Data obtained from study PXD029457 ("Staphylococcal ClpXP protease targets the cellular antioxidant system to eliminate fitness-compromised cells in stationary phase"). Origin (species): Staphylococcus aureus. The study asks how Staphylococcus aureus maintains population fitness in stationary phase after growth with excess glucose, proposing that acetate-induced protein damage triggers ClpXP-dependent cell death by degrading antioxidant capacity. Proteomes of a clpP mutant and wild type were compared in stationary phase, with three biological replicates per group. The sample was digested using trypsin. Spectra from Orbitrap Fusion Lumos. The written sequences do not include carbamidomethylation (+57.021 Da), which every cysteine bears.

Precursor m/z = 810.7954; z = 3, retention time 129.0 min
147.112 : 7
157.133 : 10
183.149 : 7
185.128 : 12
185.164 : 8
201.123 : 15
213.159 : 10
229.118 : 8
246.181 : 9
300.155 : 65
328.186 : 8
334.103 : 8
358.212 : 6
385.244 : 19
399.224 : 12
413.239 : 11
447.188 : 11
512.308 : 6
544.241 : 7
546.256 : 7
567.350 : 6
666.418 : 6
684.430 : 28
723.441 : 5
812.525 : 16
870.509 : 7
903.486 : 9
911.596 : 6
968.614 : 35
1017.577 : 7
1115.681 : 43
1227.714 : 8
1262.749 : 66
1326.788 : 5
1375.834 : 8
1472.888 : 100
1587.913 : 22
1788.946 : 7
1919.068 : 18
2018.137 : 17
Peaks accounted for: 147.112 y1, 246.181 y2, 684.430 y6, 812.525 y7, 911.596 y8, 968.614 y9, 1115.681 y10, 1262.749 y11, 1375.834 y12, 1472.888 y13, 1587.913 y14, 1919.068 y16, 2018.137 y17, 185.128 b2, 300.155 b3, 413.239 b4, 512.308 b5, 666.418 y6-H2O, 1788.946 y15-NH3, 157.133 a2, 385.244 a4, 185.164 IV-CO internal, 201.123 DI-CO internal, 213.159 IV internal, 229.118 DI internal, 328.186 DIV internal, 334.103 W[+31.9898]D internal, 358.212 PIF internal, 399.224 ADIV internal, 447.188 LW[+31.9898]D internal, 544.241 LW[+31.9898]DP internal, 546.256 VLW[+31.9898]D internal
Potential peptides: {"LADIVLW[+31.9898]DPIFFGVKPELVVK": 0.90}
Elemental formula: C119H184N24O30
Error: +1.4 ppm
Matched intensity: 92%
Cleavages seen: 15 of 20
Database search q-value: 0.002
Source protein: Urease subunit alpha (ureC, P67403)
Position in protein: 433-453
Taxon: Staphylococcus aureus
Observed mass: 2429.364 Da
Residues the ladder does not order: L1-A2, L6-W7, P16-V19